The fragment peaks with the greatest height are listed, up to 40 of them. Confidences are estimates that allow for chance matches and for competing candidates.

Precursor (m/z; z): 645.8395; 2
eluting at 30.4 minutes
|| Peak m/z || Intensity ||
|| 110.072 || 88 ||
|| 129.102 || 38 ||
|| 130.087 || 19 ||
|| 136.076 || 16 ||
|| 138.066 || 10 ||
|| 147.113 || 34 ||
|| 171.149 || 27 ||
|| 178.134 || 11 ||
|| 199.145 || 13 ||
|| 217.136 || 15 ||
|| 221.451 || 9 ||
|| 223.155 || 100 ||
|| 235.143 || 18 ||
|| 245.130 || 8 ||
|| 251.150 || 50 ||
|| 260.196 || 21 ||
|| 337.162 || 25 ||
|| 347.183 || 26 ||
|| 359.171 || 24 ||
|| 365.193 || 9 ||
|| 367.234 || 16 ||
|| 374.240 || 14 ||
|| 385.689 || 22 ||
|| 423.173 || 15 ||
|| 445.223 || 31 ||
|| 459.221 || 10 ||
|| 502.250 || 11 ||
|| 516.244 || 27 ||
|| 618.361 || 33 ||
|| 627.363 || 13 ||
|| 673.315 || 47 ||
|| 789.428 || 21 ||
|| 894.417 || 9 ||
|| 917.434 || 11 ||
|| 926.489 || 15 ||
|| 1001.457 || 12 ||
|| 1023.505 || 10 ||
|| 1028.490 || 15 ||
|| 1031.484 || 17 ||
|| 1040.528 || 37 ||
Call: HINHGNPFNLK (0.99)
PTMs: none
Calculated mass: 1289.6629 Da
Species: Homo sapiens
Residues the ladder does not order: H1-I2, G5-N6
Interpreted peaks: 147.113 = y1 | 260.196 = y2 | 374.240 = y3 | 618.361 = y5 | 789.428 = y7 | 926.489 = y8 | 1040.528 = y9 | 251.150 = b2 | 365.193 = b3 | 502.250 = b4 | 673.315 = b6 | 337.162 = b6++ | 385.689 = b7++ | 917.434 = b8 | 459.221 = b8++ | 1031.484 = b9 | 516.244 = b9++ | 129.102 = y1-H2O | 130.087 = y1-NH3 | 1023.505 = y9-NH3 | 347.183 = b3-H2O | 223.155 = a2 | 245.130 = int. PF | 359.171 = int. NPF | 423.173 = int. NHGN | 110.072 = imm H

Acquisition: The biological material was derived from Homo sapiens. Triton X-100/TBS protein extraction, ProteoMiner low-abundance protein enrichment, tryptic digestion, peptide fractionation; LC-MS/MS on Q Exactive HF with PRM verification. Sample details: material: liver tissue; method: LC-MS/MS, Q Exactive HF. Fragmentation | HCD.